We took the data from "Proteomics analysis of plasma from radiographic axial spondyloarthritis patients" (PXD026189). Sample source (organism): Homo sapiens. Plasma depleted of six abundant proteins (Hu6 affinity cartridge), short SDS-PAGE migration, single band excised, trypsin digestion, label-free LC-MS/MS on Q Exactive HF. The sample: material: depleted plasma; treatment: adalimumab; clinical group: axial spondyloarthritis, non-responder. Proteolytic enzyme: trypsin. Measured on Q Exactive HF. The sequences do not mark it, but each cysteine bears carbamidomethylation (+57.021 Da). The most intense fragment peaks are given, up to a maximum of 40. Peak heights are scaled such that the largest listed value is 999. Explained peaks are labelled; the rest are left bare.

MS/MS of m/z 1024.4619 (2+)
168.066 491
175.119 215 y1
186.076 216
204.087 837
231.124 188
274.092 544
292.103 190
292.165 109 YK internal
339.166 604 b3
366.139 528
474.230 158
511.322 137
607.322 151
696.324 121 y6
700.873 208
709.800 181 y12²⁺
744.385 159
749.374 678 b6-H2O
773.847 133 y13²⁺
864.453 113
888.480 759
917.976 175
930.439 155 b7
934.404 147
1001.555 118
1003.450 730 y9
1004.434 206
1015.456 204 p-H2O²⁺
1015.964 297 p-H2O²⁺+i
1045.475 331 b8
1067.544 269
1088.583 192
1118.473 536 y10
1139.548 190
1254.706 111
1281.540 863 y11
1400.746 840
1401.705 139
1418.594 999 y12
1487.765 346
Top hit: [-17.0265]-QLNYKHYDGSYSTFGER
Assignment confidence: firm, 99%
Not ruled out: n/a
Theoretical neutral mass: 2046.9072 Da
Explained intensity: 45%
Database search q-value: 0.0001
From protein: Alpha-2-macroglobulin (A2M, P01023)
Location: 1015-1031
Order not shown by the fragments: Q1-N3, G9-Y11, S12-E16